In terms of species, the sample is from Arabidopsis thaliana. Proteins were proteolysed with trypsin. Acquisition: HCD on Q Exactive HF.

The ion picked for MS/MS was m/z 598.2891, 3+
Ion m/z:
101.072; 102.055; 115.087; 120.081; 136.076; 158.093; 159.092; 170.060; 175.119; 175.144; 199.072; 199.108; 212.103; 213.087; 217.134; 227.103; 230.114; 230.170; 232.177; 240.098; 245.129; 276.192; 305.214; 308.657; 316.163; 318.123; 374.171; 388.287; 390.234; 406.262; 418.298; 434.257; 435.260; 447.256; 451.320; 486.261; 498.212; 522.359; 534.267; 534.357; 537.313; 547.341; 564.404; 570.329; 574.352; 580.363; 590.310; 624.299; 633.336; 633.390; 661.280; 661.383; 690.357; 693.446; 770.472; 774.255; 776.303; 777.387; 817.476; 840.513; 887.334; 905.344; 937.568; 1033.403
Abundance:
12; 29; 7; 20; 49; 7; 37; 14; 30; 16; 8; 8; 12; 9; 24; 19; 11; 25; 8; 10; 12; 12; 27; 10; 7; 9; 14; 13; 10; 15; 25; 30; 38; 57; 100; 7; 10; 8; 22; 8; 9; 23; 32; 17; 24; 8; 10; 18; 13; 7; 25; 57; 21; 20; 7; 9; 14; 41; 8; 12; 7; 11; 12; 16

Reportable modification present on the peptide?
Yes, this peptide carries a TMTpro tag on the N-terminus and carbamidomethylation on C11.

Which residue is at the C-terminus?
Arginine (R).

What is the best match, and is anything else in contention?
(tmtpro)-LENVGAEDYYC(cam)R [near certain, 99%]

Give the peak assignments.
661.383 -> b3; 136.076 -> Imm-Y; 175.119 -> y1; 102.055 -> Imm-E; 305.214 -> intact tag; 661.280 -> y4; 418.298 -> b1; 547.341 -> b2; 1033.403 -> y8; 776.303 -> y5; 905.344 -> y6; 498.212 -> y3; 318.123 -> y2-NH3; 817.476 -> b5; 633.390 -> a3; 887.334 -> y6-H2O; 158.093 -> y1-NH3

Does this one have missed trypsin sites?
No site was missed.

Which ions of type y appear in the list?
y1, y3, y4, y5, y6 and y8.

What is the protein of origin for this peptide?
Chromatin remodeling protein EBS (EBS, F4JL28), residues 119 to 130 (shared; other genes: 3).